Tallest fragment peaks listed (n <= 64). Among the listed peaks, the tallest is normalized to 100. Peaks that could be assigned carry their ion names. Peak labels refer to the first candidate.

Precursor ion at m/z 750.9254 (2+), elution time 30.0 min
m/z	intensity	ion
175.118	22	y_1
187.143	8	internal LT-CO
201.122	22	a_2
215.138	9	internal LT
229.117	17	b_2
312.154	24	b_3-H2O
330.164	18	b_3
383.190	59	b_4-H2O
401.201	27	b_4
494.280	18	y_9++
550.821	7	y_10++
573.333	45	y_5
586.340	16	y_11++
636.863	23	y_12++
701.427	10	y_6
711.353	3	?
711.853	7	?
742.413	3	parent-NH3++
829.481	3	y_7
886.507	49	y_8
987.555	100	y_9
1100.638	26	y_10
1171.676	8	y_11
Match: DLTAITGQKPVTTR
How sure: 99%
Modifications: none; Chemical formula: C64H113N19O22; Theoretical neutral mass: 1499.8308 Da; Mass error: +3.7 ppm; Share of listed intensity explained: 98%; Bonds covered: 9 of 13; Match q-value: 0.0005; Precursor neutral mass: 1499.836 Da; Order not shown by the fragments: D1-L2, P10-T13

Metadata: Proteolysis was carried out with trypsin. MS instrument: Q Exactive HF.